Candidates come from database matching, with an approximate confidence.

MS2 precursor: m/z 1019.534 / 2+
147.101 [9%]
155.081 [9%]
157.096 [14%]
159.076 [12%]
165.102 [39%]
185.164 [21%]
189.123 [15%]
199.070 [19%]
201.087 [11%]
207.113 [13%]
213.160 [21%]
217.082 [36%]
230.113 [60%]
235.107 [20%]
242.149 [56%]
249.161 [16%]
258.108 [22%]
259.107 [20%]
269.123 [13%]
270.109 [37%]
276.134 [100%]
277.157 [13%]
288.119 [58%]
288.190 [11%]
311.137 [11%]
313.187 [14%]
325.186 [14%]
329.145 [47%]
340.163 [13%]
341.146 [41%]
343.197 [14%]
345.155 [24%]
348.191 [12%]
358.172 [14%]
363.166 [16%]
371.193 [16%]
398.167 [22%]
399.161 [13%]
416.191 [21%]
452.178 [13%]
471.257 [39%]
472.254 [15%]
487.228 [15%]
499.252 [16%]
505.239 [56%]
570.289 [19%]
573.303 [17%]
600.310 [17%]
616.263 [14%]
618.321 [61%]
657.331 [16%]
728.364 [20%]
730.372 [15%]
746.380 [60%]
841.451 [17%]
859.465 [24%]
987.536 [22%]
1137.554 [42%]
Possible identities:
#1 FQSAAIGALQEASEAYLVGL	90%
Cleavages seen: 8 of 19
From protein: Histone H3.3 (H3-3A, P84243)
Location: 85-104
Species: Homo sapiens
Peptide ends: one end was not made by the enzyme
Assigned peaks:
147.101 [9%] ?
155.081 [9%] ?
157.096 [14%] ?
159.076 [12%] ?
165.102 [39%] ?
185.164 [21%] ?
189.123 [15%] y_2
199.070 [19%] ?
201.087 [11%] ?
207.113 [13%] ?
213.160 [21%] ?
217.082 [36%] ?
230.113 [60%] int(SAA)
235.107 [20%] ?
242.149 [56%] int(AIG)
249.161 [16%] ?
258.108 [22%] ?
259.107 [20%] b_2-NH3
269.123 [13%] ?
270.109 [37%] int(EAS-H2O)
276.134 [100%] b_2
277.157 [13%] ?
288.119 [58%] int(EAS)
288.190 [11%] y_3
311.137 [11%] int(QEA-H2O)
313.187 [14%] int(ALQ)
325.186 [14%] ?
329.145 [47%] int(QEA)
340.163 [13%] ?
341.146 [41%] ?
343.197 [14%] int(SAAI)
345.155 [24%] b_3-H2O
348.191 [12%] int(AYL)
358.172 [14%] int(QSAA)
363.166 [16%] b_3
371.193 [16%] int(LQE)
398.167 [22%] ?
399.161 [13%] ?
416.191 [21%] b_4-H2O
452.178 [13%] ?
471.257 [39%] ?
472.254 [15%] ?
487.228 [15%] b_5-H2O
499.252 [16%] ?
505.239 [56%] b_5
570.289 [19%] ?
573.303 [17%] ?
600.310 [17%] b_6-H2O
616.263 [14%] ?
618.321 [61%] b_6
657.331 [16%] b_7-H2O
728.364 [20%] b_8-H2O
730.372 [15%] ?
746.380 [60%] b_8
841.451 [17%] b_9-H2O
859.465 [24%] b_9
987.536 [22%] ?
1137.554 [42%] ?

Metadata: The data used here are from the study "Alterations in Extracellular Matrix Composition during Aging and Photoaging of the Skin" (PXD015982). Organism of origin: Homo sapiens. The study examines how intrinsic aging and photoaging change the proteomic composition of the human dermal extracellular matrix. Skin from six donors in two groups (likely young and aged) was sampled at the hip, the inner arm (sun-protected) and the forearm (sun-exposed). Each sample was split into sequential cellular, soluble ECM and insoluble ECM fractions, which were analysed separately. Experimental condition: material: skin, forearm (sun-exposed); extract: cellular fraction (NaCl/CHAPS). Protein cleavage by trypsin. For these measurements the instrument was LTQ Orbitrap Velos.